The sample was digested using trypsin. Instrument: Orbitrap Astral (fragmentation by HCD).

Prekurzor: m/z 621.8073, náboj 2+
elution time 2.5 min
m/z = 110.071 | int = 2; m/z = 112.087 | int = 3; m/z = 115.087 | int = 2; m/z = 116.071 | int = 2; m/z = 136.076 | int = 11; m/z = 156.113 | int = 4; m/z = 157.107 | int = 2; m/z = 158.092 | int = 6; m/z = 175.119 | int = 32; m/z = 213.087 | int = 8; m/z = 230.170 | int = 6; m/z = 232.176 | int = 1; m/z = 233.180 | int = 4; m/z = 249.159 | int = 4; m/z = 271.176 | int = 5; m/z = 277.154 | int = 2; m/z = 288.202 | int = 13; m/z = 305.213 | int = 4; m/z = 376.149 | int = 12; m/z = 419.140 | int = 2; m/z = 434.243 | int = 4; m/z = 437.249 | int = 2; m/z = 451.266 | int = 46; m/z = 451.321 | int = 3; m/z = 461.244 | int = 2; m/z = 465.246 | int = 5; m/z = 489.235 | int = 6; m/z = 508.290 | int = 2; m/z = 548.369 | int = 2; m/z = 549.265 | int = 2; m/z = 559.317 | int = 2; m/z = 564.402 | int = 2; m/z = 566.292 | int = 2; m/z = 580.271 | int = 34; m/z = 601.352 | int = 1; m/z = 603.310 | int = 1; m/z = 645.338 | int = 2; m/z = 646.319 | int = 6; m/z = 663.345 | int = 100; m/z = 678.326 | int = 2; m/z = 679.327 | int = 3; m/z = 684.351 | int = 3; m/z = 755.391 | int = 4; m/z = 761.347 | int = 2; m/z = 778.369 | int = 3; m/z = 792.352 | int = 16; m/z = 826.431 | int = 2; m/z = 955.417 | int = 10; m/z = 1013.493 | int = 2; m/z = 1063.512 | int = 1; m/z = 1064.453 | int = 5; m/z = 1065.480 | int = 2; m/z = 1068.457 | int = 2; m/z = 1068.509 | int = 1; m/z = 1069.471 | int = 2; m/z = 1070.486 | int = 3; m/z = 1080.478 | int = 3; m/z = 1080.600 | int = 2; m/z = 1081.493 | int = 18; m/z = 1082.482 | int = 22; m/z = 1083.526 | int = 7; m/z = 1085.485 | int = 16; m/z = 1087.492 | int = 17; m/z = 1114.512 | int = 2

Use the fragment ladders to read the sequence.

Precursor: m/z 621.8073; charge: 2+; neutral mass: 1241.600 Da.

y series from the C-terminal end, starting value H2O + H+ (19.018):
y1 175.119: +156.101 = R
y2 288.202: +113.083 = L/I
y3 451.266: +163.064 = Y
y4 566.292: +115.026 = D
y5 663.345: +97.053 = P
y6 778.369: +115.024 = D
How far from the last y ion to MH+? 464.24 = C(+57.02) with the terminal +304.21

b ladder from the N-terminus, baseline proton = 1.007:
b1 465.246: +464.239 = C(+57.02) with the terminal +304.21
b2 580.271: +115.025 = D
b4 792.352: +212.081 = possibly D + P
b5 955.417: +163.065 = Y
b6 1068.509: +113.092 = L/I
The whole peptide (MH+ - H2O) lies 156.09 above the last b ion, matching R

We match the spectrum to (tmtpro)-C(cam)DPDYLR, calculated mass 1241.604 Da. Note that the steps do not separate L from I.

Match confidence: 99%
Fragment assignments: 175.119 [y1+], 288.202 [y2+], 451.266 [y3+], 566.292 [y4+], 663.345 [y5+], 778.369 [y6+], 465.246 [b1+], 580.271 [b2+], 792.352 [b4+], 955.417 [b5+], 1068.509 [b6+], 157.107 [y1-H2O+], 158.092 [y1-NH3+], 271.176 [y2-NH3+], 434.243 [y3-NH3+], 549.265 [y4-NH3+], 645.338 [y5-H2O+], 646.319 [y5-NH3+], 761.347 [y6-NH3+], 437.249 [a1+], 213.087 [DP internal], 249.159 [YL-CO internal], 277.154 [YL internal], 376.149 [PDY internal], 489.235 [PDYL internal], 112.087 [imm. R-NH3], 136.076 [imm. Y], 305.213 [whole tag]